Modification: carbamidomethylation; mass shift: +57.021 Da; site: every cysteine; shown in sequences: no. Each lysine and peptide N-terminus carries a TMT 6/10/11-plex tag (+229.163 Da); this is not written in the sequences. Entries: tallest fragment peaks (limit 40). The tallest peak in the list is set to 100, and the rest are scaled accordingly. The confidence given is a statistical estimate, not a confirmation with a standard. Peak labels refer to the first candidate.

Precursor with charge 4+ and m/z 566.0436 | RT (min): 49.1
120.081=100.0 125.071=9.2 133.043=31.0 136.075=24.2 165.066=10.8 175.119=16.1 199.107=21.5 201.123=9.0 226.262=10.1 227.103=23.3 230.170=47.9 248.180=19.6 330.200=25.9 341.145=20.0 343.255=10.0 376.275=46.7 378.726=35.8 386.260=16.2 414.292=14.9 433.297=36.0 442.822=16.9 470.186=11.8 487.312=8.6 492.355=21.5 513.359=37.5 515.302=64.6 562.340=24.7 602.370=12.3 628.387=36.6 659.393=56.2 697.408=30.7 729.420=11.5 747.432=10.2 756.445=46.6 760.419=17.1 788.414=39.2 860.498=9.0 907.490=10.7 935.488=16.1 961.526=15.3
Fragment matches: imm(F) = 120.081, imm(C(cam)) = 133.043, internal TP = 199.107, internal PE = 227.103, whole tag = 230.170, y(4)²⁺ = 330.200, internal PEN = 341.145, y(1) = 376.275, y(5)²⁺ = 378.726, b(2) = 386.260, y(2) = 433.297, internal PENE = 470.186, a(3) = 487.312, b(3) = 515.302, y(3) = 562.340, b(4) = 628.387, y(4) = 659.393, y(5) = 756.445, a(5) = 760.419, b(5) = 788.414, a(6) = 907.490, b(6) = 935.488
Sequence: GVELCFPENETPPEGK [confident]
Mods: only the fixed ones
Chemical formula: C94[13C]8H159N21[15N]2O32S
Calculated mass: 2260.1451 Da
Share of listed intensity explained: 72%
Cleavages seen: 10 of 15
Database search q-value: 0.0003
Protein: Serine/threonine-protein kinase ATR (ATR, Q13535)
Position in protein: 1979-1994
Neutral mass: 2260.145 Da

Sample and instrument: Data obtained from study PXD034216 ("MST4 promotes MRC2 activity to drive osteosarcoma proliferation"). The sample analysed here came from Homo sapiens. Proteolytic enzyme: trypsin. The fragmentation method was HCD, and the measurements were made on Orbitrap Fusion.